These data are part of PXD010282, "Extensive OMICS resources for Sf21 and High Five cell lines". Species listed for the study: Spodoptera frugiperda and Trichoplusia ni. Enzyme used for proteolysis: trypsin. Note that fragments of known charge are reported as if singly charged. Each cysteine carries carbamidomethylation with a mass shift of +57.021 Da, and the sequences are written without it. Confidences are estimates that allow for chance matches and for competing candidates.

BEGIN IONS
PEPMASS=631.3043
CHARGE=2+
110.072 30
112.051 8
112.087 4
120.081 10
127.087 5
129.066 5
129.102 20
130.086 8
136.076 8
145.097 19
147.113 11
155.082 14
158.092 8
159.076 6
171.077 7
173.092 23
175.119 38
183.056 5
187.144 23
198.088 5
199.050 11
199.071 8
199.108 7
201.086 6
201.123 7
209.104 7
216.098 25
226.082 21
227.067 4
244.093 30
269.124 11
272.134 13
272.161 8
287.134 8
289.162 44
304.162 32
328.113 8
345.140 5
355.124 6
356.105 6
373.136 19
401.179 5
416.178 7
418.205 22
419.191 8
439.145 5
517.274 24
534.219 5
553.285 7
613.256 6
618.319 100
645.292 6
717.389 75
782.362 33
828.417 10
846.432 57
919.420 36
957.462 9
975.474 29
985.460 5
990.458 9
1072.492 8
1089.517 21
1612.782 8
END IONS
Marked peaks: 112.087 (R-NH3 immonium), 145.097 (a2), 155.082 (b2-H2O), 158.092 (y1-NH3), 173.092 (b2), 175.119 (y1), 198.088 (internal TN-H2O), 201.123 (internal VT), 216.098 (internal TN), 226.082 (internal NE-H2O), 244.093 (internal NE), 269.124 (b3-H2O), 272.134 (y2-NH3), 287.134 (b3), 289.162 (y2), 345.140 (internal TNE), 355.124 (internal NEE-H2O), 373.136 (internal NEE), 401.179 (y3-NH3), 416.178 (b4), 418.205 (y3), 517.274 (y4), 618.319 (y5), 717.389 (y6), 828.417 (y7-H2O), 846.432 (y7), 957.462 (y8-H2O), 975.474 (y8), 1072.492 (y9-NH3), 1089.517 (y9)
Shortlist: {"ATNEEVTVENR": "very high"}
Modified residues: none
Monoisotopic mass: 1260.5946 Da
Share of listed intensity explained: 64%
Bond coverage: 9 of 10
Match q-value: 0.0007
Stretches of unproven order: A1-T2